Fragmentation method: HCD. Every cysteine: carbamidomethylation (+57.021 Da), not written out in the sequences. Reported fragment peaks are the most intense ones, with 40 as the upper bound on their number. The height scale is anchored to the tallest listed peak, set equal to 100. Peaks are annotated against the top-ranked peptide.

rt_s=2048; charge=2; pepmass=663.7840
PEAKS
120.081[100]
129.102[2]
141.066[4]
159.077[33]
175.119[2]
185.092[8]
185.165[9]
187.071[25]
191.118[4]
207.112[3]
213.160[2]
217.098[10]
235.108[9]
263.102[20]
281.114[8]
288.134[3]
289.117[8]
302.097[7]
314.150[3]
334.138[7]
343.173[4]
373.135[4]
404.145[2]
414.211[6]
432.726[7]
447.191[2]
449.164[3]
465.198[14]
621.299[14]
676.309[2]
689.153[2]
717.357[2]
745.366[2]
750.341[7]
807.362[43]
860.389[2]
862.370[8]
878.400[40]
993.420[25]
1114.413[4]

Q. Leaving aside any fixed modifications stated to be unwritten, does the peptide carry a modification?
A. No, none to report.

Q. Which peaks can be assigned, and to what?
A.
- 120.08: imm F
- 807.36: y7
- 878.40: y8
- 159.08: a2
- 993.42: y9
- 187.07: b2
- 263.10: y2-H2O
- 621.30: y5
- 465.20: y4
- 217.10: int SF-H2O
- 235.11: int SF
- 281.11: y2
- 185.09: int PS
- 862.37: b8
- 750.34: y6
- 334.14: b3
- 414.21: int AGER
- 343.17: int GER
- 373.14: int DAGE
- 207.11: int SF-CO
- 449.16: b4
- 860.39: y8-H2O
- 447.19: y4-H2O

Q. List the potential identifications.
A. DAFDAGERPSFD
Est. probability: 99%

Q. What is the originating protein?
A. Rho GTPase-activating protein 25 (ARHGAP25, P42331), residues 212 to 223.

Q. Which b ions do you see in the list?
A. b2, b3, b4 and b8.

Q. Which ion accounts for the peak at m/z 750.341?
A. m/z 750.341 is due to y6, that is, the last 6 residues (ERPSFD), charge 1+.

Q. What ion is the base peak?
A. It is imm F at m/z 120.081: the immonium ion of phenylalanine.